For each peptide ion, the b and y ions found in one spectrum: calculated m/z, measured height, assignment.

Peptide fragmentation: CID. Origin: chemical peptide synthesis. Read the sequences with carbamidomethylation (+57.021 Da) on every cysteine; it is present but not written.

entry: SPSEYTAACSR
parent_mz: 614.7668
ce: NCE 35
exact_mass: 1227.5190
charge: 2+
peak_list:
  - [175.119, 2, "y1"]
  - [185.092, 4, "b2"]
  - [262.151, 6, "y2"]
  - [272.124, 5, "b3"]
  - [333.155, 1, "y6^2"]
  - [401.167, 17, "b4"]
  - [414.687, 6, "y7^2"]
  - [422.182, 28, "y3"]
  - [479.208, 1, "y8^2"]
  - [493.219, 52, "y4"]
  - [522.724, 8, "y9^2"]
  - [564.230, 75, "b5"]
  - [564.256, 75, "y5"]
  - [571.251, 22, "y10^2"]
  - [665.278, 100, "b6"]
  - [665.304, 100, "y6"]
  - [736.315, 9, "b7"]
  - [807.352, 9, "b8"]
  - [828.367, 82, "y7"]
  - [957.409, 18, "y8"]
  - [967.383, 3, "b9"]
  - [1044.442, 27, "y9"]
  - [1054.415, 5, "b10"]
  - [1141.494, 1, "y10"]

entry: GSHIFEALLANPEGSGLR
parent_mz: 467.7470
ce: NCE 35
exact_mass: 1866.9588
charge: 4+
peak_list:
  - [145.061, 1, "b2"]
  - [173.116, 1, "y3^2"]
  - [175.119, 2, "y1"]
  - [198.106, 1, "b4^2"]
  - [245.143, 1, "y5^2"]
  - [271.640, 1, "b5^2"]
  - [282.120, 2, "b3"]
  - [288.203, 1, "y2"]
  - [336.161, 5, "b6^2"]
  - [345.224, 2, "y3"]
  - [358.190, 48, "y7^2"]
  - [371.680, 18, "b7^2"]
  - [395.204, 3, "b4"]
  - [415.212, 21, "y8^2"]
  - [428.222, 100, "b8^2"]
  - [432.257, 8, "y4"]
  - [450.730, 43, "y9^2"]
  - [484.764, 73, "b9^2"]
  - [489.278, 18, "y5"]
  - [507.272, 70, "y10^2"]
  - [520.282, 14, "b10^2"]
  - [542.272, 6, "b5"]
  - [563.814, 23, "y11^2"]
  - [575.309, 1, "y16^3"]
  - [577.304, 32, "b11^2"]
  - [599.333, 5, "y12^2"]
  - [604.320, 7, "y17^3"]
  - [618.321, 1, "y6"]
  - [625.830, 7, "b12^2"]
  - [671.315, 7, "b6"]
  - [690.351, 4, "b13^2"]
  - [715.373, 11, "y7"]
  - [718.862, 1, "b14^2"]
  - [737.388, 1, "y14^2"]
  - [742.352, 16, "b7"]
  - [762.378, 1, "b15^2"]
  - [829.416, 1, "y8"]
  - [847.431, 1, "b17^2"]
  - [855.436, 22, "b8"]
  - [900.453, 1, "y9"]
  - [968.520, 1, "b9"]
  - [1039.557, 1, "b10"]

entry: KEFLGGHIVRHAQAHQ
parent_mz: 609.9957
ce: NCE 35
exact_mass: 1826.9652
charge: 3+
peak_list:
  - [242.119, 1, "y4^2"]
  - [258.145, 3, "b2"]
  - [284.135, 4, "y2"]
  - [288.163, 1, "b5^2"]
  - [346.167, 1, "y6^2"]
  - [355.172, 5, "y3"]
  - [385.203, 1, "b7^2"]
  - [405.213, 2, "b3"]
  - [424.218, 1, "y7^2"]
  - [473.752, 3, "y8^2"]
  - [483.231, 3, "y4"]
  - [491.279, 1, "b9^2"]
  - [518.297, 5, "b4"]
  - [530.294, 3, "y9^2"]
  - [554.268, 5, "y5"]
  - [569.330, 9, "b10^2"]
  - [575.319, 4, "b5"]
  - [598.823, 53, "y10^2"]
  - [627.334, 4, "y11^2"]
  - [632.340, 1, "b6"]
  - [637.859, 2, "b11^2"]
  - [655.845, 29, "y12^2"]
  - [673.378, 5, "b12^2"]
  - [691.327, 4, "y6"]
  - [712.387, 25, "y13^2"]
  - [737.407, 10, "b13^2"]
  - [769.399, 4, "b7"]
  - [772.926, 23, "b14^2"]
  - [785.921, 87, "y14^2"]
  - [841.455, 82, "b15^2"]
  - [847.428, 2, "y7"]
  - [850.442, 100, "y15^2"]
  - [882.483, 1, "b8"]
  - [946.497, 2, "y8"]
  - [981.552, 1, "b9"]
  - [1059.581, 1, "y9"]
  - [1137.653, 1, "b10"]
  - [1196.640, 1, "y10"]
  - [1274.712, 1, "b11"]
  - [1310.682, 1, "y12"]
  - [1345.749, 1, "b12"]
  - [1473.807, 1, "b13"]
  - [1544.844, 1, "b14"]

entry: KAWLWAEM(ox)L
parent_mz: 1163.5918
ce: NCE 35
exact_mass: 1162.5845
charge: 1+
peak_list:
  - [386.219, 17, "b3"]
  - [408.180, 12, "y3"]
  - [479.217, 13, "y4"]
  - [499.303, 44, "b4"]
  - [665.296, 52, "y5"]
  - [685.382, 84, "b5"]
  - [756.419, 85, "b6"]
  - [778.380, 29, "y6"]
  - [885.462, 100, "b7"]
  - [964.460, 15, "y7"]
  - [1032.497, 45, "b8"]
  - [1035.497, 23, "y8"]

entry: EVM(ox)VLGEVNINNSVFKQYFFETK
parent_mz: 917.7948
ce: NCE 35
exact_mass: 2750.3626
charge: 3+
peak_list:
  - [376.154, 12, "b3"]
  - [377.203, 4, "y3"]
  - [475.222, 15, "b4"]
  - [481.735, 1, "y7^2"]
  - [524.271, 8, "y4"]
  - [545.782, 2, "y8^2"]
  - [588.306, 27, "b5"]
  - [619.316, 5, "y9^2"]
  - [645.328, 8, "b6"]
  - [668.850, 3, "y10^2"]
  - [671.340, 5, "y5"]
  - [712.366, 7, "y11^2"]
  - [769.388, 10, "y12^2"]
  - [774.370, 16, "b7"]
  - [826.409, 41, "y13^2"]
  - [834.403, 6, "y6"]
  - [873.439, 12, "b8"]
  - [882.951, 13, "y14^2"]
  - [895.461, 6, "b16^2"]
  - [939.973, 100, "y15^2"]
  - [959.491, 1, "b17^2"]
  - [962.462, 4, "y7"]
  - [987.482, 2, "b9"]
  - [1041.022, 3, "b18^2"]
  - [1090.557, 3, "y8"]
  - [1100.566, 5, "b10"]
  - [1188.091, 2, "b20^2"]
  - [1214.609, 1, "b11"]
  - [1237.625, 3, "y9"]
  - [1252.612, 4, "b21^2"]
  - [1262.133, 29, "y21^2"]
  - [1311.667, 1, "y22^2"]
  - [1328.651, 1, "b12"]
  - [1336.694, 1, "y10"]
  - [1415.683, 1, "b13"]
  - [1423.726, 1, "y11"]
  - [1514.752, 1, "b14"]
  - [1537.769, 1, "y12"]
  - [1651.812, 1, "y13"]
  - [1917.974, 1, "b17"]